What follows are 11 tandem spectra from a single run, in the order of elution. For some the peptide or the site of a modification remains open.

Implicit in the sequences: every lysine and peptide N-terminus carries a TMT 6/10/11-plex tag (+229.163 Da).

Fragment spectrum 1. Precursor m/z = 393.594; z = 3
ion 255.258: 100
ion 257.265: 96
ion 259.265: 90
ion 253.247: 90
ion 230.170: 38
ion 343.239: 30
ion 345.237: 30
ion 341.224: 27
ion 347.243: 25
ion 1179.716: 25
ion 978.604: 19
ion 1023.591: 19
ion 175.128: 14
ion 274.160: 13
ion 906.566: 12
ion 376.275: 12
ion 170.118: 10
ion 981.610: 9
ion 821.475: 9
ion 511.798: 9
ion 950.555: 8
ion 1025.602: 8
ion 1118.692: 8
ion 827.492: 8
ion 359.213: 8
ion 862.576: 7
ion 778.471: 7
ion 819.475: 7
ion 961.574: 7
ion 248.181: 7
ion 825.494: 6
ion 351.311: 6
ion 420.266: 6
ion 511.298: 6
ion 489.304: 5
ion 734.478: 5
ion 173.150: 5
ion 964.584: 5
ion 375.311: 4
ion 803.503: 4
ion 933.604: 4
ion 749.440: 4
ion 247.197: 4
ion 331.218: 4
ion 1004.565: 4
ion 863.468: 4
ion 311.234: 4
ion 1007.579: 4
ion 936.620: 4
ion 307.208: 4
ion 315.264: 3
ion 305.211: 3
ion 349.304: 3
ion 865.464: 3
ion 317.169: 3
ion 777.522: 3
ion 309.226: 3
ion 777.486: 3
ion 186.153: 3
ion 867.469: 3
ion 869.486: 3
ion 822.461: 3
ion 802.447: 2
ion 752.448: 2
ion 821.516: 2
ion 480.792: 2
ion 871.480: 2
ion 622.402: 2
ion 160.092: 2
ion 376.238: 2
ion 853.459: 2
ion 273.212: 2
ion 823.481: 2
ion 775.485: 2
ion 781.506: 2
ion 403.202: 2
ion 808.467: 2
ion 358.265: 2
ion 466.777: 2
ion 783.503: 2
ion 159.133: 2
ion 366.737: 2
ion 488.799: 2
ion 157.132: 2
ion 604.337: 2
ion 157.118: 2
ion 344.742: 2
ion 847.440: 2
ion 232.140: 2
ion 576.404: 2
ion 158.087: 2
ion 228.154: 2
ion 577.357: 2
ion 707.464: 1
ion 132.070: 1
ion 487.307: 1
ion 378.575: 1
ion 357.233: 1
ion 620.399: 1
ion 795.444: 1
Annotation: nothing assigned
Peptide: unknown

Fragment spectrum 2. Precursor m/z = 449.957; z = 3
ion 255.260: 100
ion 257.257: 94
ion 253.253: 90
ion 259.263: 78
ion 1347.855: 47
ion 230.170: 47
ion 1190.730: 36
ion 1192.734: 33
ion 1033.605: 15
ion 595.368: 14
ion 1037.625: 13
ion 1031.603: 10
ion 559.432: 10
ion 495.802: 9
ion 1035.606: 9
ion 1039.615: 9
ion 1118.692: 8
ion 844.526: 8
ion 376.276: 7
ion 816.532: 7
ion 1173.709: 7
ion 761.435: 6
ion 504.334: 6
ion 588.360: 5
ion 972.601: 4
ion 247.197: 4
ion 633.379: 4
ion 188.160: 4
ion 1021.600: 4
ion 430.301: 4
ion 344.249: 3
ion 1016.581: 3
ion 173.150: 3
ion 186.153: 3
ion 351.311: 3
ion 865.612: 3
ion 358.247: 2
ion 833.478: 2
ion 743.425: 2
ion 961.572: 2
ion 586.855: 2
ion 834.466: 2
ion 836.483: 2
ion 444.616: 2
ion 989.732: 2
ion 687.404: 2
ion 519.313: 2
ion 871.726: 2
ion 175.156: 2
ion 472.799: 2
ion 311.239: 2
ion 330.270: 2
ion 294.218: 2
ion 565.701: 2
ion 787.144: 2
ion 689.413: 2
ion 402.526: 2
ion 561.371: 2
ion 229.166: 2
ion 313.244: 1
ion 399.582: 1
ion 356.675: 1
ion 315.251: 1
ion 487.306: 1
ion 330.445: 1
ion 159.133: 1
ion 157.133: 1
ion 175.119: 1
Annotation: nothing assigned
Peptide: none found

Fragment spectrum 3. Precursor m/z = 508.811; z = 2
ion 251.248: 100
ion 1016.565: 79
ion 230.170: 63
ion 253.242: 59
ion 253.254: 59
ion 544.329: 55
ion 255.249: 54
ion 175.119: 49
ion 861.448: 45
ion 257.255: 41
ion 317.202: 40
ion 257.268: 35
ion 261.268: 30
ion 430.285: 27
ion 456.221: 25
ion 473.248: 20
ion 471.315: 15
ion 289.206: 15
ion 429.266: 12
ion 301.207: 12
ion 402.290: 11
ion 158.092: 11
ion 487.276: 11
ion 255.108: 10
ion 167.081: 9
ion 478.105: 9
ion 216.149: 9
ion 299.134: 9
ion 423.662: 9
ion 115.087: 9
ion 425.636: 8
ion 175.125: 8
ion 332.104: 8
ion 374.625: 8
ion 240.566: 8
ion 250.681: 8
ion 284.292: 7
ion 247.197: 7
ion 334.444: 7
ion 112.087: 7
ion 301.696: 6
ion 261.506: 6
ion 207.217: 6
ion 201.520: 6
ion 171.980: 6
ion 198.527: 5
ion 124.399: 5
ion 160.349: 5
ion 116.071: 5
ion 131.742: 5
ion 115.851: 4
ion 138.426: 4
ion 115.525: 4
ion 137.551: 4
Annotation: nothing assigned
Peptide: no peptide assigned

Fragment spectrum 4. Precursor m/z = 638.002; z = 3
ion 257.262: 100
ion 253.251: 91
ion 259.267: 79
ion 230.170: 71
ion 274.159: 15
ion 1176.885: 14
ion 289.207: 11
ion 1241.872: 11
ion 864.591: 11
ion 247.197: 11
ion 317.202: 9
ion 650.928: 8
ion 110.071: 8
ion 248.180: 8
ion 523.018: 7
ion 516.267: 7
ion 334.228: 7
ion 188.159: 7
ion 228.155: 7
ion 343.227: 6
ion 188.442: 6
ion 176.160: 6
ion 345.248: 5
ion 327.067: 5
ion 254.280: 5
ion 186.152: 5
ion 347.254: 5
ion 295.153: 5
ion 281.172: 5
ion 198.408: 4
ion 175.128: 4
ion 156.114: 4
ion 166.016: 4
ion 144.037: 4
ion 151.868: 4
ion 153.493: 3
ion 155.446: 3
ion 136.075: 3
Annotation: nothing assigned
Peptide: not identified

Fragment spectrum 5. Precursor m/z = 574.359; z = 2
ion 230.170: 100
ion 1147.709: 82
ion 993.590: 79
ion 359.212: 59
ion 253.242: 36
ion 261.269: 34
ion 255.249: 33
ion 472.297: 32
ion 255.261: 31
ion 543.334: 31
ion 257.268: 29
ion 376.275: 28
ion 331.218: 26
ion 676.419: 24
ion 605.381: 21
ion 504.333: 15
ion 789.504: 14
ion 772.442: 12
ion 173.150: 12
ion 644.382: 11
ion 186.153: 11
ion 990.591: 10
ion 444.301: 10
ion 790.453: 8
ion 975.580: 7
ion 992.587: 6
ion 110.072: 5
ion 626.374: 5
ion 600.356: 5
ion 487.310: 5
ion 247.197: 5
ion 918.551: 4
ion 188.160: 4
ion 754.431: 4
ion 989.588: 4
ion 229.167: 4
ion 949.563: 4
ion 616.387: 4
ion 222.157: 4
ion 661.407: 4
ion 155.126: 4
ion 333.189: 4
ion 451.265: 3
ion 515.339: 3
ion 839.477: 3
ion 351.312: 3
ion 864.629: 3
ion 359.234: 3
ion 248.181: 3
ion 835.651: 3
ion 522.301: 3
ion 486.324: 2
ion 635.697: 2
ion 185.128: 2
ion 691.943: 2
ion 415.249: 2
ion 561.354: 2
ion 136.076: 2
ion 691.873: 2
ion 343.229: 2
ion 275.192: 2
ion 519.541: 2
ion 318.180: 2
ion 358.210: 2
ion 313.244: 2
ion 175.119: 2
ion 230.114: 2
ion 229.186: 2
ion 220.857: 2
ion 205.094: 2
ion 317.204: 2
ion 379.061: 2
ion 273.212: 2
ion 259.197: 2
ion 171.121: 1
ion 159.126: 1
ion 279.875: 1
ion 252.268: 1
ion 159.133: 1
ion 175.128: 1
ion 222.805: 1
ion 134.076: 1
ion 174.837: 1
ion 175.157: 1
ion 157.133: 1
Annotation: nothing assigned
Peptide: unknown

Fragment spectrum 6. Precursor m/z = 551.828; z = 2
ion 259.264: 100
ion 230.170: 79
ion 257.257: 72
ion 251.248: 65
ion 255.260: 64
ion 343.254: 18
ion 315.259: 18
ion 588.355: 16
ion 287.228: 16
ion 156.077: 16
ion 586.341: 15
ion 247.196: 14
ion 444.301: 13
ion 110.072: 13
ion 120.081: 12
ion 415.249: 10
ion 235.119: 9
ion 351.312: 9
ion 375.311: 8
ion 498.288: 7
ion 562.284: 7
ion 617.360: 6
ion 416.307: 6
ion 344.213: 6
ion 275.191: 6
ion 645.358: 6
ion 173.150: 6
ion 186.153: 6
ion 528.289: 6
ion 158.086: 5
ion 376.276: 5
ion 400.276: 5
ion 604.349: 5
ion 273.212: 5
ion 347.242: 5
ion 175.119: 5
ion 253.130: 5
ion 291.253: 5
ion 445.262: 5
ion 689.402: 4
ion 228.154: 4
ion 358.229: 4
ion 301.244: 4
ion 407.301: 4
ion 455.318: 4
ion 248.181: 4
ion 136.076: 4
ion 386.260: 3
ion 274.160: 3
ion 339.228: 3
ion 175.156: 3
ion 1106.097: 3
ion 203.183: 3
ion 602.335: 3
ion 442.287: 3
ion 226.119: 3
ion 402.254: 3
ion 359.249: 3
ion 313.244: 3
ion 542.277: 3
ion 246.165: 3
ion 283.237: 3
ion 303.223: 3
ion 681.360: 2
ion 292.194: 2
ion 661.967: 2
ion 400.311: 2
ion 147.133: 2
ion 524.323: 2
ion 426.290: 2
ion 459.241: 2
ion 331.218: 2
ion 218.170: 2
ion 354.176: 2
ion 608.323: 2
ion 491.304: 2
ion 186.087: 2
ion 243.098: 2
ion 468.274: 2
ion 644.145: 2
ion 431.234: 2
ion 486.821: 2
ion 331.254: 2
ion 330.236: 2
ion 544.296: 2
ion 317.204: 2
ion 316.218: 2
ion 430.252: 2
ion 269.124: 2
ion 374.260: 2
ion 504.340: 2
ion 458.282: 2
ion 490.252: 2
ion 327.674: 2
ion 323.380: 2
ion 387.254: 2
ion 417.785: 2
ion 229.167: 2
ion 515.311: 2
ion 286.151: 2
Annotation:
175.119,y1
230.170,cleaved tag
315.259,a1
331.218,y2
343.254,b1
444.301,y3
458.282,b2
515.311,b3
588.355,y5
602.335,b4
Peptide: LDGSGLRR, probability 50%

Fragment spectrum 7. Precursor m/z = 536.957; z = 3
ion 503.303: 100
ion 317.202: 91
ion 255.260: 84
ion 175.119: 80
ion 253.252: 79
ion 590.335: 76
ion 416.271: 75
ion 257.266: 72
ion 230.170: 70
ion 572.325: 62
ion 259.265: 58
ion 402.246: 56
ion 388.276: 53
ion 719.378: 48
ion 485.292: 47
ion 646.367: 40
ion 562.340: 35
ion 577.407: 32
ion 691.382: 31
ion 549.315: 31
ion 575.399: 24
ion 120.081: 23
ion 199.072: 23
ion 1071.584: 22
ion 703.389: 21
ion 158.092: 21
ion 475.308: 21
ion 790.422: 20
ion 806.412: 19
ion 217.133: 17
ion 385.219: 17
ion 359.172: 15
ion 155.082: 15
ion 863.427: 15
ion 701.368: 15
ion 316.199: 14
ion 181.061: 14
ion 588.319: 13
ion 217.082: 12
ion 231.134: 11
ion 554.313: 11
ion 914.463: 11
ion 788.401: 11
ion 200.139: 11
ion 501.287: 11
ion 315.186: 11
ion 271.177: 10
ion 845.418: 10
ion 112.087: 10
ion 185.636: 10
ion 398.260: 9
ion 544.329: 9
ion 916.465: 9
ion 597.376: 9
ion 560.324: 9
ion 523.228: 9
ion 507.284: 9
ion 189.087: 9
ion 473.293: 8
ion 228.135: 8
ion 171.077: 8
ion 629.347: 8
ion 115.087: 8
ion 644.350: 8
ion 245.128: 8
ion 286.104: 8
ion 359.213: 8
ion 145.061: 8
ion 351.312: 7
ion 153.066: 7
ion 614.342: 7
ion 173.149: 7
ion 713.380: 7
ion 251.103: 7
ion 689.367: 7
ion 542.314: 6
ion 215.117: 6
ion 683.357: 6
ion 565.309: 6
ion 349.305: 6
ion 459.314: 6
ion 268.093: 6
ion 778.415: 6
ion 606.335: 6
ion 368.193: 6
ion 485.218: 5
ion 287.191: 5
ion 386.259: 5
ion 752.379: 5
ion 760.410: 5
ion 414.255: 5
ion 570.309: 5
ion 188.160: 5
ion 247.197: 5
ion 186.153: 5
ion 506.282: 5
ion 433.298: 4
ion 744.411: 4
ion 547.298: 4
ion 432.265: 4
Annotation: nothing assigned
Peptide: unassigned

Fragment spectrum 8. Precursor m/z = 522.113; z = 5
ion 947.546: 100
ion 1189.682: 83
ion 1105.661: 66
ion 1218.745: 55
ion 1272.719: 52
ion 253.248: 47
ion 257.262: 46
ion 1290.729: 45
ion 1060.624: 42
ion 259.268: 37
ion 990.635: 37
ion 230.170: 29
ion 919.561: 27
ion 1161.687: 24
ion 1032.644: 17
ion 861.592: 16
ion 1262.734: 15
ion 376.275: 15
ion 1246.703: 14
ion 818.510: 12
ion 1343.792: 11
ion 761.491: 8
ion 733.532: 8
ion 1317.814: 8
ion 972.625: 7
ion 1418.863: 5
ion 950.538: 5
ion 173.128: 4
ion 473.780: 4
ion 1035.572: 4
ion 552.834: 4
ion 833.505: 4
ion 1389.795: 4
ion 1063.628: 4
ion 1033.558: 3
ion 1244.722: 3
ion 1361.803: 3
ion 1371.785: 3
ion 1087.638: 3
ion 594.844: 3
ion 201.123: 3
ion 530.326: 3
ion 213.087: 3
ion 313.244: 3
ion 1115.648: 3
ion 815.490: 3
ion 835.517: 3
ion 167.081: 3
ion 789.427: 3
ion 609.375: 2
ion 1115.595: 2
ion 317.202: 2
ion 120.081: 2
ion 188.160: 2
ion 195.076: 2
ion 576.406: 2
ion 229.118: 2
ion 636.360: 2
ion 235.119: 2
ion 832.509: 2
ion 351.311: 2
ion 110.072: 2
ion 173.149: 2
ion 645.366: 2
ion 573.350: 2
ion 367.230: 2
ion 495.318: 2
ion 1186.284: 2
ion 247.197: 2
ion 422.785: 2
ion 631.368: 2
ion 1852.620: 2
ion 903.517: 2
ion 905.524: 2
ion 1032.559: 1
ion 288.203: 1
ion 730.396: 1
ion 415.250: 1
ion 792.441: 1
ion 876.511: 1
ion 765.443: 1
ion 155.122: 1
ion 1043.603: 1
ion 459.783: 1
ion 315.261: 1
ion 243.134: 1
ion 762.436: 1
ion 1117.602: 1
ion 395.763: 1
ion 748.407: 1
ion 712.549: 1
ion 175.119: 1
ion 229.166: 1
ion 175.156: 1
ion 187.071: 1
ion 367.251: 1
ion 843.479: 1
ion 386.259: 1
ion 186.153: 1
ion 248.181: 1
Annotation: nothing assigned
Peptide: unassigned
Some peaks fit a peptide that may have been co-isolated: SSKGELETVLDEQKK (5+, m/z 522.31): y1 376.275, y2 733.532, b3 761.491, b4 818.510, y3 861.592, y4 990.635, y5 1105.661, b7 1189.682, y6 1218.745, b8 1290.729, y7 1317.814, b9 1389.795, y8 1418.863

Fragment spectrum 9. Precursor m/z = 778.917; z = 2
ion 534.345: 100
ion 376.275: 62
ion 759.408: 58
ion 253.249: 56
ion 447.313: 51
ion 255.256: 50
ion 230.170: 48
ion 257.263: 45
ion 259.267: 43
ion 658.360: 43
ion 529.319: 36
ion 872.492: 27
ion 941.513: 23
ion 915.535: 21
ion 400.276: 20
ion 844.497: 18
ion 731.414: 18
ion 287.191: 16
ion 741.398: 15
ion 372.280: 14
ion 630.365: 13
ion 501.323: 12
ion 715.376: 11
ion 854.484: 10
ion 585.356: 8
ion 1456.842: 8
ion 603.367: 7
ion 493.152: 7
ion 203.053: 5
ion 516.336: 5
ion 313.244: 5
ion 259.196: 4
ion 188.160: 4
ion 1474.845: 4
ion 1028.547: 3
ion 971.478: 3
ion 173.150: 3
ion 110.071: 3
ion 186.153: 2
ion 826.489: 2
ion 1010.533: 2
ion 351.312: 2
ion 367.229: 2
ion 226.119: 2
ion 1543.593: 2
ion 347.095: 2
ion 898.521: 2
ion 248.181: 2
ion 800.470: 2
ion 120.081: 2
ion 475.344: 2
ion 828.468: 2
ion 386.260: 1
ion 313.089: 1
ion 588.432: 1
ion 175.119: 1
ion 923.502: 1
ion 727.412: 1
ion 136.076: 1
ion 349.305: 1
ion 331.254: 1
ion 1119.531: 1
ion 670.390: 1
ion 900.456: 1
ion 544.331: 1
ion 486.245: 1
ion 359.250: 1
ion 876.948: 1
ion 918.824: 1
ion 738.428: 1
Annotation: nothing assigned
Peptide: no reliable match

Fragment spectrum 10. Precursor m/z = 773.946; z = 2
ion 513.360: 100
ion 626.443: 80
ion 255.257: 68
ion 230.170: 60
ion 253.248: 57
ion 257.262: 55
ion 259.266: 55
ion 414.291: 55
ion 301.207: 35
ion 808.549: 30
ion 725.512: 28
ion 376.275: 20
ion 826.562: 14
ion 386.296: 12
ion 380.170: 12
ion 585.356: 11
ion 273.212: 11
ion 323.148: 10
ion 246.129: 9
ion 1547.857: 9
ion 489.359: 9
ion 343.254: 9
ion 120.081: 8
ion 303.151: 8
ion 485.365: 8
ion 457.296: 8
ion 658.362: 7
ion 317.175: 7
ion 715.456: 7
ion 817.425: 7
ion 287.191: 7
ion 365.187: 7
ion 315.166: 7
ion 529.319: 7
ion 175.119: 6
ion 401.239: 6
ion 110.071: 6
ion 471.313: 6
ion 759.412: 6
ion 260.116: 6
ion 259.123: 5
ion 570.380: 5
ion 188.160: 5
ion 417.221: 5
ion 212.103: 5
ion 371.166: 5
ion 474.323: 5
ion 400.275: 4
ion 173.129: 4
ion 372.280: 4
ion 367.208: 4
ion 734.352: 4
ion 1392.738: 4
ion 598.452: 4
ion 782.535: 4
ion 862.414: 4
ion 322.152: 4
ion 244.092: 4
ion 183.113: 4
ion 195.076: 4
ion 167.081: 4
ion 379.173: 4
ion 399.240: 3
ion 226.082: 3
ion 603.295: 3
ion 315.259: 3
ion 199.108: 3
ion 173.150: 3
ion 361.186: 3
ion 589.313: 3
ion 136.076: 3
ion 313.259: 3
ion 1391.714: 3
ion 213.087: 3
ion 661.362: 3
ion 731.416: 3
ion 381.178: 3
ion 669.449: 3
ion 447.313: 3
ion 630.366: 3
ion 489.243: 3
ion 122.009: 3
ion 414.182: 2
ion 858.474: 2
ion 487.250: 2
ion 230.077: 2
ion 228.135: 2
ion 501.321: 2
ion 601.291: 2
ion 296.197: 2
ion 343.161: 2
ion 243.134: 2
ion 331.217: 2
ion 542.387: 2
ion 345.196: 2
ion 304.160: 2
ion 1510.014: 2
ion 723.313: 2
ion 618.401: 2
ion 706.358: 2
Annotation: nothing assigned
Peptide: no peptide assigned

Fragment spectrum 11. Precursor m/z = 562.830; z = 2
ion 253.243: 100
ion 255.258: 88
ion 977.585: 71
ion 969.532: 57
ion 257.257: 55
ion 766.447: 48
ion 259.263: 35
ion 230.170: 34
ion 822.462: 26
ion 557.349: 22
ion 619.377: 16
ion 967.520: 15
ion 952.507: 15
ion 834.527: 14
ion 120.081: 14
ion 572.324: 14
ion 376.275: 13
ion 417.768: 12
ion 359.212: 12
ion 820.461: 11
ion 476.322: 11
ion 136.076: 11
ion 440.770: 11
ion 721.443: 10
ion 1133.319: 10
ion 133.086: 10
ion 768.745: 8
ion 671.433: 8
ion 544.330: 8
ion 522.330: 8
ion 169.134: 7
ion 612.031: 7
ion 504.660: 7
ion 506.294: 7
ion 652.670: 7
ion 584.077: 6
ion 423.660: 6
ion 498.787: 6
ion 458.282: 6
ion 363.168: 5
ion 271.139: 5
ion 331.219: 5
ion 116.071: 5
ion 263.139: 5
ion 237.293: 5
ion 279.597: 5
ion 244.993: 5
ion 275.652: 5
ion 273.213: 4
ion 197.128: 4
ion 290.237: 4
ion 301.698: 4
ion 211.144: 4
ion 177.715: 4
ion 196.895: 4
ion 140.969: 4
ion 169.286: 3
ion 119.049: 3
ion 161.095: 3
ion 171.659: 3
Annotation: nothing assigned
Peptide: none found

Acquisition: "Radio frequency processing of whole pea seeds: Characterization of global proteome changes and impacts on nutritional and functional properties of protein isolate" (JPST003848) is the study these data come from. This one is from Lathyrus oleraceus subsp. oleraceus. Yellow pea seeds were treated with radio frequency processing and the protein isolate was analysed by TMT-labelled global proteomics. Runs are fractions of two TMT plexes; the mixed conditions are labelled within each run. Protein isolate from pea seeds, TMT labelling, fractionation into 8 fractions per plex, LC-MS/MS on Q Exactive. Recorded for this sample: material: seed protein isolate. Enzyme: trypsin. Instrument of acquisition: Q Exactive.